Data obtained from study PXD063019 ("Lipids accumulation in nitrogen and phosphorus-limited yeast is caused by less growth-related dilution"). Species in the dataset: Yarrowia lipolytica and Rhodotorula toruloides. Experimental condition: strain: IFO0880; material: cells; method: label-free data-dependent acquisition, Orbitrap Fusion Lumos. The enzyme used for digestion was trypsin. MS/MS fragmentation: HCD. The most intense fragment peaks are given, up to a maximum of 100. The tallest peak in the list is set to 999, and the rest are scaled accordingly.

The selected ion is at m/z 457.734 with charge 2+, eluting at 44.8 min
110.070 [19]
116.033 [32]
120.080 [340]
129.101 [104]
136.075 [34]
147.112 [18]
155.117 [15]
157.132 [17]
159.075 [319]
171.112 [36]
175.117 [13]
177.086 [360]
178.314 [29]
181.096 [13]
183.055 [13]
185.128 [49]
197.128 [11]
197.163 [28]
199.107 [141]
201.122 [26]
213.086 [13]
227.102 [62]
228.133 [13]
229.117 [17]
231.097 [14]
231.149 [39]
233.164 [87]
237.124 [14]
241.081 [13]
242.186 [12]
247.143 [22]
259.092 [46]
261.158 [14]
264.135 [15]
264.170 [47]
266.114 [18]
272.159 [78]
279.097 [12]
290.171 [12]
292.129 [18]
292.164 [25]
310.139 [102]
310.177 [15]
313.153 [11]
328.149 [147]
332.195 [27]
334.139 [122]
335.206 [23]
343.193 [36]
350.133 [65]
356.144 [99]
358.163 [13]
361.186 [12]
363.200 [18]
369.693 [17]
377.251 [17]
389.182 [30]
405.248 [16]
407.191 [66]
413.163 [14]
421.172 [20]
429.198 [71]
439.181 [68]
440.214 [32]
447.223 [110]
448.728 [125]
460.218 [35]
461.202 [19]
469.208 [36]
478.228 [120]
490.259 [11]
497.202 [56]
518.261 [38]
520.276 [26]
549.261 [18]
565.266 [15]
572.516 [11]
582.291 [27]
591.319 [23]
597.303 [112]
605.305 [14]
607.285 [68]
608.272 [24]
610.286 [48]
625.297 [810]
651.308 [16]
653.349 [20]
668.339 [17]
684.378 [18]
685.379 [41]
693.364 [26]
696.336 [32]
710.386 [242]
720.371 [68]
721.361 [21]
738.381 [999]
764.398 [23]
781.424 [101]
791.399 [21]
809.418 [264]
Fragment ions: b6 = 738.381; b5 = 625.297; y2 = 177.086; Imm-F = 120.080; y2-H2O = 159.075; b7 = 809.418; a6 = 710.386; precursor-H2O^2 = 448.728; int DAF = 334.139; b4 = 478.228; a5 = 597.303; int DAFL = 447.223; a7 = 781.424; int FL-CO = 233.164; y3-H2O = 272.159; b5-H2O = 607.285; b6-H2O = 720.371; b3 = 407.191; int YDA = 350.133; int YDAF = 497.202; int LA = 185.128; a2 = 264.170; b4-H2O = 460.218; Imm-Y = 136.075; b3-H2O = 389.182; int AFL = 332.195; b2 = 292.164; b5-NH3 = 608.272; b6-NH3 = 721.361; b4-NH3 = 461.202; int LA-CO = 157.132; b6^2 = 369.693; int FL = 261.158; y3 = 290.171; int YD = 279.097; b5^2 = 313.153
Best hit: KYDAFLAS
How sure: 0.99
Observed mass: 913.453 Da
Stretches of unproven order: K1-Y2